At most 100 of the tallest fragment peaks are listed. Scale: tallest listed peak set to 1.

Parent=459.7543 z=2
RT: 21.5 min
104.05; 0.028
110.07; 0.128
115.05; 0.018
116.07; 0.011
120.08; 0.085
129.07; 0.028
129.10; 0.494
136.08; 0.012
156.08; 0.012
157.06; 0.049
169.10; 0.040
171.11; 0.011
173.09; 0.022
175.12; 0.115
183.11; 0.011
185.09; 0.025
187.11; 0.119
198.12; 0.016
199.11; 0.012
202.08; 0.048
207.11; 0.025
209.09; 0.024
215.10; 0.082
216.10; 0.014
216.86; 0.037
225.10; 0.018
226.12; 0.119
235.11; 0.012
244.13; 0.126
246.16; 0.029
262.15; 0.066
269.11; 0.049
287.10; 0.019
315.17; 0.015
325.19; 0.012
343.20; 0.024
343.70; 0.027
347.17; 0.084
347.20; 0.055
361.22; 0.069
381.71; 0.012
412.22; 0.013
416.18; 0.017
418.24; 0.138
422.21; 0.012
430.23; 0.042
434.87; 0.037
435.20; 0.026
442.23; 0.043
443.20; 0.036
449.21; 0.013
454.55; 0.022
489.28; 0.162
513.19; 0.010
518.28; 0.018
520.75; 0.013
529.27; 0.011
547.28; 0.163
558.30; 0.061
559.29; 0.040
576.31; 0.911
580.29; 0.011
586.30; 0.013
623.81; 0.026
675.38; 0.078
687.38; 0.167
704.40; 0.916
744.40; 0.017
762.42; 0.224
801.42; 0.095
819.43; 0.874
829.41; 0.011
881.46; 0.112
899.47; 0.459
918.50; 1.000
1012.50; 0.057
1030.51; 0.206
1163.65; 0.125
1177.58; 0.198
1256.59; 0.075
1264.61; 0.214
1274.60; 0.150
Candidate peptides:
1. VDKSQVSR, probability 99%
Mods: none | Theoretical neutral mass: 917.4930 Da | Mass error: +1.1 ppm | Explained intensity: 55% | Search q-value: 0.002 | From protein: Lethal(3)malignant brain tumor-like protein 2 (L3MBTL2, Q969R5)
Assignments: 175.12: y(1), 262.15: y(2), 361.22: y(3), 489.28: y(4), 576.31: y(5), 704.40: y(6), 819.43: y(7), 215.10: b(2), 343.20: b(3), 430.23: b(4), 744.40: b(7), 558.30: y(5)-H2O, 559.29: y(5)-NH3, 687.38: y(6)-NH3, 343.70: y(6)-H2O^2, 801.42: y(7)-H2O, 325.19: b(3)-H2O, 412.22: b(4)-H2O, 187.11: a(2), 918.50: parent, 216.10: internal SQ, 244.13: internal DK, 315.17: internal SQV
Apparently also in the isolation window: NSFMHSKEATAR, 3+, precursor 460.22. Ions: 202.08: b(2), 246.16: y(2), 347.20: y(3), 418.24: y(4), 547.28: y(5), 675.38: y(6), 762.42: y(7), 899.47: y(8), 1030.51: y(9), 1177.58: y(10), 1264.61: y(11)

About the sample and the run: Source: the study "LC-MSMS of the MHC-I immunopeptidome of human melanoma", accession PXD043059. The sample was prepared from Homo sapiens. No protease digestion was performed before the peptides were measured. The data come from orbitrap.